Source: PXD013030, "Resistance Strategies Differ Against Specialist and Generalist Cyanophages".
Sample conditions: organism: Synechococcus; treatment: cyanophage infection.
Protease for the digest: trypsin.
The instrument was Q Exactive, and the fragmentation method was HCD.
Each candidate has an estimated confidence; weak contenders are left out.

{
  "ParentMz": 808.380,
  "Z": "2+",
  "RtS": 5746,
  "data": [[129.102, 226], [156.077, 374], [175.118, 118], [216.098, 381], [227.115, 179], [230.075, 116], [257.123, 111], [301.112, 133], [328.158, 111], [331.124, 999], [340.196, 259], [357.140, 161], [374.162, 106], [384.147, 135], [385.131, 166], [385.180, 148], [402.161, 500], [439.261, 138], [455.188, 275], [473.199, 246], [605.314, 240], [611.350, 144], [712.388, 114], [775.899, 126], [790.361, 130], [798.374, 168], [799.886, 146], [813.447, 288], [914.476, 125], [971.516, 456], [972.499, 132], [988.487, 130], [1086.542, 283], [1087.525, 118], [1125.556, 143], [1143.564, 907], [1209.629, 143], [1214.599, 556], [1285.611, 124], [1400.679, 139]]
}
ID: TNDAAGDGTTTATVLAH (99%)
PTMs: none
Chemical formula: C65H106N20O28
Calculated mass: 1614.7485 Da
Explained intensity: 70%
Backbone bonds with an ion: 12 of 16
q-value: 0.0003
Observed mass: 1614.745 Da
Termini: one end was not made by the enzyme
Annotation: 331.124 b3 | 1143.564 y12 | 1214.599 y13 | 402.161 b4 | 971.516 y10 | 216.098 b2 | 156.077 y1 | 813.447 y8 | 1086.542 y11 | 455.188 b5-18 | 340.196 y3 | 473.199 b5 | 227.115 y2 | 385.131 b4-17 | 611.350 y6 | 1125.556 y12-18 | 439.261 y4 | 384.147 b4-18 | 301.112 internal-NDA | 230.075 internal-ND